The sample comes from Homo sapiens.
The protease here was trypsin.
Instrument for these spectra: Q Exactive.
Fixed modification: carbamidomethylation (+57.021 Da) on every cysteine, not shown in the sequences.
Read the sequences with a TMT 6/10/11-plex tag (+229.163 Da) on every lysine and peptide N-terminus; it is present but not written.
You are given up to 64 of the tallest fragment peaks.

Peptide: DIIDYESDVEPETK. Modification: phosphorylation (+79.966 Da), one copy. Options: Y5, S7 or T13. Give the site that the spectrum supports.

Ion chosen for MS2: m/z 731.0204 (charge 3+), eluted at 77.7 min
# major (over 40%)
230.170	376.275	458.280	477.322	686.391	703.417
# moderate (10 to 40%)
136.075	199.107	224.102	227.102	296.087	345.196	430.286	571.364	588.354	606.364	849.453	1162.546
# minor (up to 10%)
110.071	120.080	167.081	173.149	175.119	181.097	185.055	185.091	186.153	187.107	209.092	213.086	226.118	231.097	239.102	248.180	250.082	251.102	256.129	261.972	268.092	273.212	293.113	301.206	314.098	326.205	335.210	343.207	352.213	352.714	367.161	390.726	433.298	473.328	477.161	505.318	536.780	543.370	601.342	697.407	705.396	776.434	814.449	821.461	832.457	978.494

ion(s): b(5) at 849.453 and b(6) at 978.494 | fits: S7 | does not fit: Y5. ion(s): y(2) at 477.322, y(3) at 606.364 and y(4) at 703.417 | fits: S7 | does not fit: T13. Assigned site S7: DIIDYES[+79.9663]DVEPETK.

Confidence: 99%
Assignments: Imm-Y (136.08), int EP-CO (199.11), int EP-H2O (209.09), int ET-H2O (213.09), int EP (227.10), tag ion (230.17), int ET (231.10), int YE (293.11), y(4)-H2O++ (343.21), b(1) (345.20), y(4)++ (352.21), y(1) (376.28), a(2) (430.29), b(2) (458.28), y(2) (477.32), a(3) (543.37), b(3) (571.36), y(3)-H2O (588.35), y(3) (606.36), b(4) (686.39), y(4) (703.42), y(5)-H2O (814.45), a(5) (821.46), y(5) (832.46), b(5) (849.45), b(6) (978.49), b(8)-H3PO4 (1162.55)